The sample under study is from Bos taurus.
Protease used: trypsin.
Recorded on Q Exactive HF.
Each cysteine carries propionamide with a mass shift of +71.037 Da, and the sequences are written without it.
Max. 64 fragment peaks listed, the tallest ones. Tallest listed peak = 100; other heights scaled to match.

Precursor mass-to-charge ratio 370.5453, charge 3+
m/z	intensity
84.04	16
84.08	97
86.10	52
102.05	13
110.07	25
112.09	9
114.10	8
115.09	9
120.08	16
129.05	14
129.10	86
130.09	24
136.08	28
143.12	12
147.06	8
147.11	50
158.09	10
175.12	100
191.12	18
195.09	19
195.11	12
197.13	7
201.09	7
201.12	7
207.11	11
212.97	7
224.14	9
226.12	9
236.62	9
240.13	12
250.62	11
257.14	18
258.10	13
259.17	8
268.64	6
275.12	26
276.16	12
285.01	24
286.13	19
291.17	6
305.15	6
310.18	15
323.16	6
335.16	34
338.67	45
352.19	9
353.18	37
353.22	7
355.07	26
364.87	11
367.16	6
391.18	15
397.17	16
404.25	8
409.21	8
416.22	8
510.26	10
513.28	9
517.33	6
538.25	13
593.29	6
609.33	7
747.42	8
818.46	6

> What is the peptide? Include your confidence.
KYATELKEK
Confidence: 99%

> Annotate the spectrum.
[(147.11, "y1"), (276.16, "y2"), (404.25, "y3"), (517.33, "y4"), (259.17, "y4++"), (747.42, "y6"), (818.46, "y7"), (593.29, "b5"), (129.10, "y1-H2O"), (130.09, "y1-NH3"), (364.87, "p-NH3+++"), (84.04, "E-H2O immonium"), (84.08, "K-NH3 immonium"), (86.10, "L/I immonium"), (102.05, "E immonium"), (136.08, "Y immonium")]